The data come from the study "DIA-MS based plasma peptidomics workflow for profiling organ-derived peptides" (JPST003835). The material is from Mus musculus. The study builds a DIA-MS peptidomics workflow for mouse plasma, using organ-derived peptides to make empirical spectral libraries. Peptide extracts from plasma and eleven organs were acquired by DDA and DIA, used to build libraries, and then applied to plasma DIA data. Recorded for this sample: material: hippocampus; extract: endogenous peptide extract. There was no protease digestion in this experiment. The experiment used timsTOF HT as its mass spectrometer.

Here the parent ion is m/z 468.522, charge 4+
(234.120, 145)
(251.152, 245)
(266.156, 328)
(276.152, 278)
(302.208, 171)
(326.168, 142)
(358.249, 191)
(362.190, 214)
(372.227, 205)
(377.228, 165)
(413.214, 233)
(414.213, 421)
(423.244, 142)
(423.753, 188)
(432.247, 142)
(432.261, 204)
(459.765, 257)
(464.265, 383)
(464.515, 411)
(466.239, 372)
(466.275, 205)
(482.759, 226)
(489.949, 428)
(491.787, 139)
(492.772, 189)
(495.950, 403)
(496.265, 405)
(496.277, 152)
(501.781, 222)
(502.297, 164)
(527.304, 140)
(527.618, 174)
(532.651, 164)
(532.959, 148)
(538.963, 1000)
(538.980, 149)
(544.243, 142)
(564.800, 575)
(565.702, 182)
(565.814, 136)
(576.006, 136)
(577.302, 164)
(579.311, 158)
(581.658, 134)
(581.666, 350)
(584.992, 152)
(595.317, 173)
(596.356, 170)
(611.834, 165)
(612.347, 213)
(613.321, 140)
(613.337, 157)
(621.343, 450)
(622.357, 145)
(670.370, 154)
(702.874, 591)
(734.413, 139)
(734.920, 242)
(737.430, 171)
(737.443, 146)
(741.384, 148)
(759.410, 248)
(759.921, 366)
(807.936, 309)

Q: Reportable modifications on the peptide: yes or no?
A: No, nothing to report.

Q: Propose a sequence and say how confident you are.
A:
  KKPLYLHLHQSLHKE [0.99]

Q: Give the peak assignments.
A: 276.152 (y2), 362.190 (y6-18^2+), 413.214 (y3), 414.213 (YLH internal), 432.261 (b7-17^2+), 464.265 (precursor-17^4+), 464.515 (precursor-17^4+ isotope), 466.239 (LHQS internal), 466.275 (SLHK internal), 496.265 (y8^2+), 532.651 (b13^3+), 538.963 (y13^3+), 564.800 (y9^2+), 581.658 (y14^3+), 595.317 (y5-18), 612.347 (y10-18^2+), 613.337 (y5), 621.343 (y10^2+), 702.874 (y11^2+), 737.430 (PLYLHL internal), 741.384 (y6), 759.410 (y12^2+), 807.936 (y13^2+)